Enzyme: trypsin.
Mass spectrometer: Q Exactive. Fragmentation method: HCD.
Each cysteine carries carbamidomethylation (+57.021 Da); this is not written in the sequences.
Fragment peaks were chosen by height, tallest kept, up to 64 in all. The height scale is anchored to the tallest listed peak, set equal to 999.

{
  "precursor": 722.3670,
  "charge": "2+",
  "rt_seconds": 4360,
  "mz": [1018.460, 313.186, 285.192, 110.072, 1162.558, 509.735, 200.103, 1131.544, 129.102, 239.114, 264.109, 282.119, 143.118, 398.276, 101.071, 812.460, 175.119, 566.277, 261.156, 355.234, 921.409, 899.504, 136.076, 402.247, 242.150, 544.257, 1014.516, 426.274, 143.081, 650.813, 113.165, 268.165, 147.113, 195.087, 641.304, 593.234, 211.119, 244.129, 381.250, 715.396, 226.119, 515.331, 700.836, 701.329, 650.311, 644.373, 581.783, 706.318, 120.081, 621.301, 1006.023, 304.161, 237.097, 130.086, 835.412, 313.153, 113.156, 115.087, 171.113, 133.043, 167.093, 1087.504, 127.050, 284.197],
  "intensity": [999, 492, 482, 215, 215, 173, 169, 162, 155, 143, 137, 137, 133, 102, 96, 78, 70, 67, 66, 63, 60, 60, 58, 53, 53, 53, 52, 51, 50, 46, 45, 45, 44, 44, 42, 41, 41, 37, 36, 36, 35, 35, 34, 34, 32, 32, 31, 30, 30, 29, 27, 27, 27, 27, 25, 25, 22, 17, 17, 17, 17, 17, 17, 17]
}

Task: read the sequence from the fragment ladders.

The 2+ precursor ion, m/z 722.3670, has neutral mass 1442.719 Da.

Take water plus a proton (19.018) as the start and read the y series from the C-terminus:
y1 175.119: +156.101 = R
y2 304.161: +129.042 = E
y4 593.234: +289.073 = a gap, perhaps C(+57.02) + E
y5 706.318: +113.084 = L/I
y7 921.409: +215.091 = a gap, perhaps N + T, or Q + S
y8 1018.460: +97.051 = P
y9 1131.544: +113.084 = L/I
Gap between the last y ion and the whole peptide (MH+): 312.18 = a mass that would fit R + R

b series, N-terminal end first, starting from the mass of a proton (1.007):
b2 143.081: +142.074 = a mass that would fit A + A
b3 200.103: +57.022 = G
b4 313.186: +113.083 = L/I
b5 426.274: +113.088 = L/I

Putting the steps together: <gap 142.074>GLLP<gap 215.091>L<gap 289.073>ER. This is not a full sequence. L is written for L/I.

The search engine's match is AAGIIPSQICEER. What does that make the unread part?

AA weighs 142.074, for the gap of 142.074.
SQ weighs 215.091, for the gap of 215.091.
C[+57.0215]E weighs 289.073, for the gap of 289.073.
Total: 1442.719 Da calculated, 1442.719 Da from the precursor.

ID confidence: 99%
Ion assignments: 175.119 -> y1 | 304.161 -> y2 | 593.234 -> y4 | 706.318 -> y5 | 921.409 -> y7 | 1018.460 -> y8 | 509.735 -> y8^2 | 1131.544 -> y9 | 566.277 -> y9^2 | 143.081 -> b2 | 200.103 -> b3 | 313.186 -> b4 | 426.274 -> b5 | 115.087 -> a2 | 285.192 -> a4 | 398.276 -> a5 | 143.118 -> int(GI-CO) | 171.113 -> int(GI) | 242.150 -> int(QI) | 284.197 -> int(GII) | 313.153 -> int(PSQ) | 355.234 -> int(AGII) | 381.250 -> int(GIIP) | 101.071 -> Q immonium | 133.043 -> C(cam) immonium